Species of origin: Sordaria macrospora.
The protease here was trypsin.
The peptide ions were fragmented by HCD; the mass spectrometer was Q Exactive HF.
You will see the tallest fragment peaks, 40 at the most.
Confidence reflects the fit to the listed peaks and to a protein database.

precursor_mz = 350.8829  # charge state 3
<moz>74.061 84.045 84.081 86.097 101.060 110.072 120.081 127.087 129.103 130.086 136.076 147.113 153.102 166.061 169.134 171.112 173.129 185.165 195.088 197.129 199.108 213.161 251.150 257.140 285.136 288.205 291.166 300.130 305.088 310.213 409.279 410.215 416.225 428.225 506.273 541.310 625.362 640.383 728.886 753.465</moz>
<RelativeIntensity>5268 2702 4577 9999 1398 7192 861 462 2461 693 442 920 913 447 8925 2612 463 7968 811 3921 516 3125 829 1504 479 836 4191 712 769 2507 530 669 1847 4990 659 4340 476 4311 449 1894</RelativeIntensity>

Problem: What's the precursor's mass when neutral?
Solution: A neutral mass of 1049.627 Da follows from (m/z − 1.00728) × 3.

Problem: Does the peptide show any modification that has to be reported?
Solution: None.

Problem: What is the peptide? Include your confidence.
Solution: TPVLVLHGSK
Confidence in the match: confident, 99%
Could also be: nothing close

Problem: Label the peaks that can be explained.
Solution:
- 86.097: L/I immonium
- 169.134: int(PV-28)
- 185.165: int(VL-28)
- 110.072: H immonium
- 74.061: y1^2+
- 428.225: y4
- 84.081: K-17 immonium
- 541.310: y5
- 640.383: y6
- 291.166: y3
- 197.129: int(PV)
- 213.161: int(VL)
- 171.112: a2
- 310.213: int(PVL)
- 129.103: y1-18
- 753.465: y7
- 147.113: y1
- 251.150: int(LH)
- 195.088: int(HG)
- 130.086: y1-17
- 410.215: y4-18
- 409.279: int(PVLV)
- 199.108: b2